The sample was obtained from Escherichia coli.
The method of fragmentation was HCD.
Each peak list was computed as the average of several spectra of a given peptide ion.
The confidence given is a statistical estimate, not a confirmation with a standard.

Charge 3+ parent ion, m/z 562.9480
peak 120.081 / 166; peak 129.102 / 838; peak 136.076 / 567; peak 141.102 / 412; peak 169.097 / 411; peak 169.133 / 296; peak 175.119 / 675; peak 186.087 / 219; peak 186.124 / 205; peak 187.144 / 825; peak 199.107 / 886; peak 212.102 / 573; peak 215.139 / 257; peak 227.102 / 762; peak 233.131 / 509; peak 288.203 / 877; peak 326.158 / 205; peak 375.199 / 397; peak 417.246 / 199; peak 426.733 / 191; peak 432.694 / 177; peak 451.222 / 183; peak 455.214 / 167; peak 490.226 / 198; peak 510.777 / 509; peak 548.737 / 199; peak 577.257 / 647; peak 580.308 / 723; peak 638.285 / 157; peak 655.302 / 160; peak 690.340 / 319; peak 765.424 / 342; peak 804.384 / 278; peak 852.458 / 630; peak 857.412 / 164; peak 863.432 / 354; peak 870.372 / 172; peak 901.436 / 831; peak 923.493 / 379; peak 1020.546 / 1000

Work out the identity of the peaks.
y8 901.436
a2 187.144
y1 175.119
y5 577.257
y3 375.199
y6 690.340
y7 804.384
b2 215.139
y4 490.226
y8++ 451.222
b7-H2O 655.302

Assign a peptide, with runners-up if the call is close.
TISGQDALPNISDAER
ID confidence: 99%

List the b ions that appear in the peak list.
b2.